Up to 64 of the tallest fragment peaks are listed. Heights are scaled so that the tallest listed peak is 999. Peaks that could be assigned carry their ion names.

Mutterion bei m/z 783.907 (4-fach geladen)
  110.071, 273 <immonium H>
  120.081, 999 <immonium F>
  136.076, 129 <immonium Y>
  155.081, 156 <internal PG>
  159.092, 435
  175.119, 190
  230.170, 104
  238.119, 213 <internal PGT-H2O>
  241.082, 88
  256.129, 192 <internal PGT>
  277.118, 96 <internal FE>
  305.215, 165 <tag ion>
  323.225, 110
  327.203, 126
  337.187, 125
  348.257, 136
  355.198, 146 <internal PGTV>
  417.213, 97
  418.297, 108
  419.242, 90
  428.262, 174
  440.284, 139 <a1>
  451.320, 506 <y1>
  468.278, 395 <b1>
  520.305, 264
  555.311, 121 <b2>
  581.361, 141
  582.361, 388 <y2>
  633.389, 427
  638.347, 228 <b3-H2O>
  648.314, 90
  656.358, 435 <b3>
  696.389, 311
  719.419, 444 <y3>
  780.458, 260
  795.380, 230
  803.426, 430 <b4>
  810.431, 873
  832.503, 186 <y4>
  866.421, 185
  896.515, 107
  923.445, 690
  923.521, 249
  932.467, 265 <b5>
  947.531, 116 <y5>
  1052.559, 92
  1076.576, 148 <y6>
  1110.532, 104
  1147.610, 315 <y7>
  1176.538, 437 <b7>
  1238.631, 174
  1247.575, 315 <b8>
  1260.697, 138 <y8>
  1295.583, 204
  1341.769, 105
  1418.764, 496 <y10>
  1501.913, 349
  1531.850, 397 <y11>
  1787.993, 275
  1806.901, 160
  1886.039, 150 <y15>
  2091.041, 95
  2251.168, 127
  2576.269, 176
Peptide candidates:
1. [TMTpro]-YSTFEEDAPGTVIGTLAEDLHMK[TMTpro] (0.99)
Formula: C127[13C]14H220N28[15N]4O45S
Theoretical neutral mass: 3131.5982 Da
Explained intensity: 53%
Cleavages seen: 17 of 22
Protein match: Protocadherin-8 (Pcdh8, D3ZE55)
Taxon: Rattus norvegicus
Order taken from the database: E6-D7, P9-V12, G14-T15

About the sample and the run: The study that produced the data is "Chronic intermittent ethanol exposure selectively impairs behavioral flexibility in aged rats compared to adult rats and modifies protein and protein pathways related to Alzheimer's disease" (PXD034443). The sample under study is from Rattus norvegicus. Sample details: material: hippocampus; time: aged (70 weeks old at start); tmt mix: ethanol gavage and water gavage rats; fraction: 21. Proteins were subjected to digestion with trypsin. Acquisition instrument: Q Exactive HF.